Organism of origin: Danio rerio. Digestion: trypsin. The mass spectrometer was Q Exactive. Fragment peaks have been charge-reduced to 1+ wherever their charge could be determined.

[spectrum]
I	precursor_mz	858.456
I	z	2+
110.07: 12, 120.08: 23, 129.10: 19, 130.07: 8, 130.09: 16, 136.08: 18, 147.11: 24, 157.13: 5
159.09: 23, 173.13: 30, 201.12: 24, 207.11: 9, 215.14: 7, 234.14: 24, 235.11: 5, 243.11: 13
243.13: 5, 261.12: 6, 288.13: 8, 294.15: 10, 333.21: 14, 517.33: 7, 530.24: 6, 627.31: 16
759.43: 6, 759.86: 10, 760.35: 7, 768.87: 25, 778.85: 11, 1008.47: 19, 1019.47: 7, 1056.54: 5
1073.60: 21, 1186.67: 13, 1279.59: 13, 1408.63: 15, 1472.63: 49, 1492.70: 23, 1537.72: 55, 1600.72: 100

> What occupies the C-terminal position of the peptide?
K (lysine).

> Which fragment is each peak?
m/z 129.10: y1-H2O
m/z 130.09: y1-NH3
m/z 147.11: y1
m/z 159.09: immonium W
m/z 234.14: y2
m/z 288.13: b2
m/z 333.21: y3
m/z 517.33: y5
m/z 530.24: b4
m/z 759.43: y7
m/z 1073.60: y10
m/z 1186.67: y11

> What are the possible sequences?
1) WTNQLNSLNQAIVSK (prob. 99%)

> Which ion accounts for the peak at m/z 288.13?
mz=288.13; ion=b2; description=the first 2 residues (WT), charge 1+

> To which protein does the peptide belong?
COP9 signalosome complex subunit 2 (cops2, Q6IQT4), residues 427 to 441.